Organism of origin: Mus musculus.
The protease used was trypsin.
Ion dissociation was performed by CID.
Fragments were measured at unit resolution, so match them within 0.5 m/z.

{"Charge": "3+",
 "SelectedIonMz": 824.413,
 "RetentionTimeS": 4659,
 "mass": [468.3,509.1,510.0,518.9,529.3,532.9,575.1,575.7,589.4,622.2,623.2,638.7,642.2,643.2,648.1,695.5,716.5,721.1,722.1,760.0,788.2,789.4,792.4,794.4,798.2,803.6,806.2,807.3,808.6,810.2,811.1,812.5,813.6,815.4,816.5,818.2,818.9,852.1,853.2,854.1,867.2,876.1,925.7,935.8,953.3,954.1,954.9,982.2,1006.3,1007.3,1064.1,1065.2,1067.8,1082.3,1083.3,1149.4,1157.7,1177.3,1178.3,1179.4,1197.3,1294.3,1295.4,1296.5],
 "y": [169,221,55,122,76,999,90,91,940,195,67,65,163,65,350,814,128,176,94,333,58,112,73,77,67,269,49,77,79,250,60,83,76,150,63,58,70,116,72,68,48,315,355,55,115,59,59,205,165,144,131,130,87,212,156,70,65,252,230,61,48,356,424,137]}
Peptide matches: {"[TMT6plex]-RC[Carbamidomethyl]FIEEIPDETMVIGNYR": 0.99}
Modifications: a TMT 6/10/11-plex tag on the N-terminus and carbamidomethylation on C2 | Molecular formula: C105[13C]4H172N27[15N]O33S2 | Calculated mass: 2470.2188 Da | Explained intensity: 67% | Protein's organism: Mus musculus | Order not shown by the fragments: R1-I4, G15-N16, Y17-R18
Fragment matches: y4 at 509.1, y4 isotope at 510.0, b6^2+ at 532.9, b7^2+ at 589.4, y5 at 622.2, y5 isotope at 623.2, y11^2+ at 648.1, b9^2+ at 695.5, y6 at 721.1, y6 isotope at 722.1, b10^2+ at 760.0, b4-H2O at 788.2, b4 at 806.2, b11^2+ at 810.2, p-H2O^3+ at 818.2, y7 at 852.1, y7 isotope at 853.2, b12^2+ at 876.1, b13^2+ at 925.7, y8 at 953.3, y8 isotope at 954.1, b14^2+ at 982.2, b6 at 1064.1, b16^2+ at 1067.8, y9 at 1082.3, y9 isotope at 1083.3, b7 at 1177.3, b7 isotope at 1178.3, y10 at 1197.3, y11 at 1294.3